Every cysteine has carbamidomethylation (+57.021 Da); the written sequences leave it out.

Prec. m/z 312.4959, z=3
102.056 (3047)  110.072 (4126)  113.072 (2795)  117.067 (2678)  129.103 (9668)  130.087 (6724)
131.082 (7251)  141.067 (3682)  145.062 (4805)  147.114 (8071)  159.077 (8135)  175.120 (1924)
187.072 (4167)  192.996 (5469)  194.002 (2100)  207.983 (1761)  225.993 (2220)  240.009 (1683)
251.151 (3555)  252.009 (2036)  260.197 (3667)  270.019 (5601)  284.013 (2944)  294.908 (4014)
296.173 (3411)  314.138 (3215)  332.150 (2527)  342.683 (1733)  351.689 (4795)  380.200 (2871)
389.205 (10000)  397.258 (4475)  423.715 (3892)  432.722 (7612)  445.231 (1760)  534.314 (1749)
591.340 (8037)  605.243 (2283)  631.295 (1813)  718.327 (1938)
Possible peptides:
* ASGEGHHLK (99%)
Formula: C39H62N14O13 | Calculated monoisotopic mass: 934.4621 Da | Error: +4.0 ppm | Intensity explained: 73% | Cleavages seen: 7 of 8 | Protein's organism: Homo sapiens | Stretches of unproven order: G3-E4
Peak annotations:
102.056 (3047)(immonium E)  110.072 (4126)(immonium H)  113.072 (2795)(unassigned)  117.067 (2678)(internal SG-CO)  129.103 (9668)(y1-H2O)  130.087 (6724)(y1-NH3)
131.082 (7251)(a2)  141.067 (3682)(b2-H2O)  145.062 (4805)(internal SG)  147.114 (8071)(y1)  159.077 (8135)(b2)  175.120 (1924)(unassigned)
187.072 (4167)(internal GE)  192.996 (5469)(unassigned)  194.002 (2100)(unassigned)  207.983 (1761)(unassigned)  225.993 (2220)(unassigned)  240.009 (1683)(unassigned)
251.151 (3555)(internal HL)  252.009 (2036)(unassigned)  260.197 (3667)(y2)  270.019 (5601)(unassigned)  284.013 (2944)(unassigned)  294.908 (4014)(unassigned)
296.173 (3411)(y5²⁺)  314.138 (3215)(unassigned)  332.150 (2527)(internal GHH)  342.683 (1733)(unassigned)  351.689 (4795)(y6-H2O²⁺)  380.200 (2871)(y7-H2O²⁺)
389.205 (10000)(y7²⁺)  397.258 (4475)(y3)  423.715 (3892)(y8-H2O²⁺)  432.722 (7612)(y8²⁺)  445.231 (1760)(internal GHHL)  534.314 (1749)(y4)
591.340 (8037)(y5)  605.243 (2283)(unassigned)  631.295 (1813)(unassigned)  718.327 (1938)(unassigned)

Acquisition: The sample derives from Homo sapiens. Recorded for this sample: material: colorectal tissue, microdissected cells (FFPE); clinical group: adenoma. enzyme=trypsin. Fragmentation technique: HCD.